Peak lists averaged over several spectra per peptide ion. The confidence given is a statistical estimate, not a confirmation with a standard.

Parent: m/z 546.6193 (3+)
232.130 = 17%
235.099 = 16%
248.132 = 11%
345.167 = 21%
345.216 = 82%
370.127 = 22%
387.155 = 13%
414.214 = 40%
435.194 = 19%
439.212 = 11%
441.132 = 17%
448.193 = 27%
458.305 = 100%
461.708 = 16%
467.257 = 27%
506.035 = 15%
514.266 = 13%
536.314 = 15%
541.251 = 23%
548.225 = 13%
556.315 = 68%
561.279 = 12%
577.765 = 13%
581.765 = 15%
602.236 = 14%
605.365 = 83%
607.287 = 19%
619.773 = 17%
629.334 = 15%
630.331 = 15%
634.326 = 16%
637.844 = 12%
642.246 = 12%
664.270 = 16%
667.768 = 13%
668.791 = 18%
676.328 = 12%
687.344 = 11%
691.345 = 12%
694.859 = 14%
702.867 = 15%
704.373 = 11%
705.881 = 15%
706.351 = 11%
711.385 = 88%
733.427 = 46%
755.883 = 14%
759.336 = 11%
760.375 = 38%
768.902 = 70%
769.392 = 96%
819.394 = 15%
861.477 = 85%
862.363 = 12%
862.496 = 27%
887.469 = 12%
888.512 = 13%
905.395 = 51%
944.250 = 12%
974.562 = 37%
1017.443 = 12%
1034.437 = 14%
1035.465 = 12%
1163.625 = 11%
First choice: TDFYHLQQFLLGR [secure]
Calculated mass: 1636.8362 Da
Backbone bonds with an ion: 11 of 12
Stretches of unproven order: G12-R13
Fragment matches:
y2	232.130
y3	345.216
internal YHL	414.214
internal FYH	448.193
y4	458.305
y9^2	556.315
internal FYHL	561.279
b9-H2O^2	581.765
y5	605.365
y10-NH3^2	629.334
y10^2	637.844
b5	664.270
b11-H2O^2	694.859
y11-NH3^2	702.867
y11^2	711.385
y6	733.427
b6-H2O	759.336
y12-NH3^2	760.375
y12^2	768.902
y12^2 iso1	769.392
y7	861.477
b7	905.395
y8	974.562

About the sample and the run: Material from Zea mays was analysed. For these spectra the fragmentation method was CID.